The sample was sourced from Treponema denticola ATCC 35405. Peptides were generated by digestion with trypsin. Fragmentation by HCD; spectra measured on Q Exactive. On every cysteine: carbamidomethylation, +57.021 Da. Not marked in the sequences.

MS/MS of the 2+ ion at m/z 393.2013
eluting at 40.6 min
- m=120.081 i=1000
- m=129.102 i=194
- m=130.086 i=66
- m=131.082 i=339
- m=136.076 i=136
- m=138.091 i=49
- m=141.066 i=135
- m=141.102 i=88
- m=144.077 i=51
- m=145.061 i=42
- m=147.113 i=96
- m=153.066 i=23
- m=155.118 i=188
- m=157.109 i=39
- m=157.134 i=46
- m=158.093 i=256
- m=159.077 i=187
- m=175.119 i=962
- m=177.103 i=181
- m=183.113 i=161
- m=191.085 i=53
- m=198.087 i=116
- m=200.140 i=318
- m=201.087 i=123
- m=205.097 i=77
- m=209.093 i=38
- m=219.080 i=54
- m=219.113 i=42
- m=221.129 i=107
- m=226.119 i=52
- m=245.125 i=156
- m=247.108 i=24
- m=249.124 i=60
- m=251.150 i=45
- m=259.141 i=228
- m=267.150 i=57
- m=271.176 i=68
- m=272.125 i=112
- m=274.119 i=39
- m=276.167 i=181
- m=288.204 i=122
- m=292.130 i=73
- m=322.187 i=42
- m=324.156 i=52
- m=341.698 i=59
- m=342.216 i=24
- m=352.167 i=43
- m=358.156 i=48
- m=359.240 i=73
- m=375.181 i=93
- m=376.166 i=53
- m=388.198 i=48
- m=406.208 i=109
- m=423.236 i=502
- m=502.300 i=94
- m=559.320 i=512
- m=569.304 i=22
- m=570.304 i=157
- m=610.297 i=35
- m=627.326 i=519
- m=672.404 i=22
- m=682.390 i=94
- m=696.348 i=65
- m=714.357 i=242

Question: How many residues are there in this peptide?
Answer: It contains 7 residues.

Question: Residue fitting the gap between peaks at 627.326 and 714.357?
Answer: The residue matching the gap of 87.031 is serine (S), residue mass 87.032.

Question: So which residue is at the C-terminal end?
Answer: Arginine [R].

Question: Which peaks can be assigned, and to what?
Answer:
mz,ion
175.12,y1
276.17,y2
423.24,y3
570.30,y4
627.33,y5
714.36,y6
159.08,b2
157.11,y1-H2O
158.09,y1-NH3
259.14,y2-NH3
406.21,y3-NH3
610.30,y5-NH3
696.35,y6-H2O
141.07,b2-H2O
198.09,b3-H2O
131.08,a2
145.06,int. SG
177.10,int. GF-CO
205.10,int. GF
221.13,int. FT-CO
249.12,int. FT
274.12,int. SGF-H2O
292.13,int. SGF
352.17,int. GFF
120.08,F immonium

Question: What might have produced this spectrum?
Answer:
#1 ASGFFTR 0.99

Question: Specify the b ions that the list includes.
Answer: b2.

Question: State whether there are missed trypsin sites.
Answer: Missed cleavages: none.

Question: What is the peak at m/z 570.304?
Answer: The ion y4 accounts for m/z 570.304: the last 4 residues (FFTR), charge 1+.